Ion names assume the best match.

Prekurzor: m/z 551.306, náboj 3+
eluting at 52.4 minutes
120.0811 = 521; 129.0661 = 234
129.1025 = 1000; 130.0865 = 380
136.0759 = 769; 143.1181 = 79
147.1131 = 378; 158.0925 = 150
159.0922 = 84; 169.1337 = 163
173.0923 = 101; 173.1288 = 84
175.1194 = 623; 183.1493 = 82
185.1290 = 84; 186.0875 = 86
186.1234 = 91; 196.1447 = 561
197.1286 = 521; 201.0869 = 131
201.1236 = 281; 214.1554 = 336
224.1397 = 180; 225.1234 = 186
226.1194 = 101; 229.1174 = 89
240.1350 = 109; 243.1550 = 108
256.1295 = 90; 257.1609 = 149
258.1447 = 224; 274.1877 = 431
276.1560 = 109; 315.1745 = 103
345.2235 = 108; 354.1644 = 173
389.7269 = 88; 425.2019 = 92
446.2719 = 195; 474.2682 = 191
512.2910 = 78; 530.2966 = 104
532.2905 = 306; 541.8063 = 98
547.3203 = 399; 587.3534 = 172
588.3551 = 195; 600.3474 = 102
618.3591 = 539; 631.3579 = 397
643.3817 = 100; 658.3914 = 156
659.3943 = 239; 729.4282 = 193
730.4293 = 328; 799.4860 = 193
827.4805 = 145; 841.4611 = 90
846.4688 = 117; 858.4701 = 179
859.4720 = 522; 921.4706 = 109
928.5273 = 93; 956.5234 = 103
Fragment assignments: Y immonium = 136.0759 | y1-NH3 = 158.0925 | y1 = 175.1194 | b2 = 186.1234 | y2-NH3 = 257.1609 | y2 = 274.1877 | y3 = 345.2235 | y4 = 446.2719 | b5-H2O = 512.2910 | b5 = 530.2966 | y5 = 547.3203 | y6-H2O = 600.3474 | y6 = 618.3591 | b6 = 643.3817 | y8 = 846.4688 | b8 = 921.4706
Peptide call: GKKTDIYDIATTAVR, 99%
Modified residues: none | Share of listed intensity explained: 28% | Bonds covered: 11 of 14 | Source protein: Uncharacterized protein (TDE_1586, Q73MC3) | Protein positions: 75-89 | Neutral mass: 1650.896 Da

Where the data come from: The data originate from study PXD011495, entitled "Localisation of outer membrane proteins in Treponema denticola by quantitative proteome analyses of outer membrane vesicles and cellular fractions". The sample is from Treponema denticola ATCC 35405. Sample conditions: strain: ATCC 35405. Protease for the digest: trypsin. Data were collected with HCD fragmentation on Q Exactive.